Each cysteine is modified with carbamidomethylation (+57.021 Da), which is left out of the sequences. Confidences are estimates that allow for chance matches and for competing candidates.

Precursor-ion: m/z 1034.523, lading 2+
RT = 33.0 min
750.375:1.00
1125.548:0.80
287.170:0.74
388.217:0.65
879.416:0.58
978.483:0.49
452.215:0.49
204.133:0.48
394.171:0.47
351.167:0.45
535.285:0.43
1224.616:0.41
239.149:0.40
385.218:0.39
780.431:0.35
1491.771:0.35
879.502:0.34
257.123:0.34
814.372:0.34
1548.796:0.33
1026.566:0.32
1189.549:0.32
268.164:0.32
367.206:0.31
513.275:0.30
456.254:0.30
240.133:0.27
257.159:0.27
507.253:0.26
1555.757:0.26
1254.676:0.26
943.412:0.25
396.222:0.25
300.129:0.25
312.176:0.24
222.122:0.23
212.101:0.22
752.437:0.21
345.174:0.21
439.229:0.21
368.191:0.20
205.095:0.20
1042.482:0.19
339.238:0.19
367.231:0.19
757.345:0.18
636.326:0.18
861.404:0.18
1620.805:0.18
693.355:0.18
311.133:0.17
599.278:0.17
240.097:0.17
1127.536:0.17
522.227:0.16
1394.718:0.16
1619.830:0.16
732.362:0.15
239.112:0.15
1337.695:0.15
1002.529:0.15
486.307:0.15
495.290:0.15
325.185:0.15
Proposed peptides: {"KQQAGPGLVFVEGGTFTM[Oxidation]GK": "confident"}
Modified residues: oxidation on M18
Explained intensity: 77%
Bond coverage: 14 of 19
From protein: GldJ (gldJ, A5FJM9)
Location: 55-74
Species: Flavobacterium johnsoniae
Precursor neutral mass: 2067.031 Da
Residues whose order the peaks leave open: K1-Q2, P6-L8, G14-T15, G19-K20
Assignments: 204.13: y(2) | 212.10: internal-GPG | 239.15: b(2)-H2O | 240.13: b(2)-NH3 | 257.12: internal-QAG | 257.16: b(2) | 268.16: internal-PGL | 287.17: y(3)-CH4SO | 325.19: internal-GPGL | 351.17: y(3) | 367.21: b(3)-H2O | 367.23: internal-PGLV | 368.19: b(3)-NH3 | 385.22: b(3) | 388.22: y(4)-CH4SO | 439.23: b(4)-NH3 | 452.22: y(4) | 456.25: b(4) | 513.28: b(5) | 535.29: y(5)-CH4SO | 599.28: y(5) | 693.36: y(7)-CH4SO | 750.38: y(8)-CH4SO | 752.44: a(8) | 757.35: y(7) | 780.43: b(8) | 814.37: y(8) | 879.42: y(9)-CH4SO | 879.50: b(9) | 943.41: y(9) | 978.48: y(10)-CH4SO | 1002.53: precursor-CH4SO++ | 1026.57: b(10) | 1042.48: y(10) | 1125.55: y(11)-CH4SO | 1189.55: y(11) | 1224.62: y(12)-CH4SO | 1254.68: b(12) | 1337.70: y(13)-CH4SO | 1394.72: y(14)-CH4SO | 1491.77: y(15)-CH4SO | 1548.80: y(16)-CH4SO | 1619.83: y(17)-CH4SO

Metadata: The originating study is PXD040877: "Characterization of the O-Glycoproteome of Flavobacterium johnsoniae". Taxon: Flavobacterium johnsoniae UW101. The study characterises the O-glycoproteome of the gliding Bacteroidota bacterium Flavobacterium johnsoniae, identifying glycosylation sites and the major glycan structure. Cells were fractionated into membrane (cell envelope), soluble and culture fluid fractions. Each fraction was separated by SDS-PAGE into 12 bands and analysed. Sample conditions: strain: UW101; material: soluble fraction; extract: SDS-PAGE gel bands, trypsin digest. Digestion was done with trypsin. Recorded on Orbitrap Fusion Lumos.